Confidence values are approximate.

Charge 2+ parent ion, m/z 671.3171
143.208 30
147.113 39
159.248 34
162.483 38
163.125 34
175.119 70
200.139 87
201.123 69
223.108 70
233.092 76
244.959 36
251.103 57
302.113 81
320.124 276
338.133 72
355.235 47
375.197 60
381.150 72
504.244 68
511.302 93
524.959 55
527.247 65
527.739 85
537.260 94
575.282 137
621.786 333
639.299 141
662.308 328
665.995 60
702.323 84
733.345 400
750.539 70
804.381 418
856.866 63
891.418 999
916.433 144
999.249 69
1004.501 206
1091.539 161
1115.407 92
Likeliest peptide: YSSLSAASAEAER - 0.99
PTMs: none
Calculated mass: 1340.6208 Da
Precursor error: -0.9 ppm
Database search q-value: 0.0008
Precursor neutral mass: 1340.620 Da
Residues whose order the peaks leave open: Y1-S2, A11-E12
Annotated peaks:
| m/z | ion |
|---|---|
| 175.12 | y1 |
| 201.12 | int. SL |
| 223.11 | a2 |
| 233.09 | b2-H2O |
| 251.10 | b2 |
| 320.12 | b3-H2O |
| 338.13 | b3 |
| 375.20 | y3 |
| 504.24 | y4 |
| 537.26 | y11-H2O++ |
| 575.28 | y5 |
| 662.31 | y6 |
| 733.35 | y7 |
| 804.38 | y8 |
| 891.42 | y9 |
| 1004.50 | y10 |
| 1091.54 | y11 |

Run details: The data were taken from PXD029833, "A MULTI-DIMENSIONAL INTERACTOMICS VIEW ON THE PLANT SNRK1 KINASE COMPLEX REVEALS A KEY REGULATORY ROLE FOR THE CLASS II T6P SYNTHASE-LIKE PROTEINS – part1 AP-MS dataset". The sample material stems from Arabidopsis thaliana. The protease here was trypsin.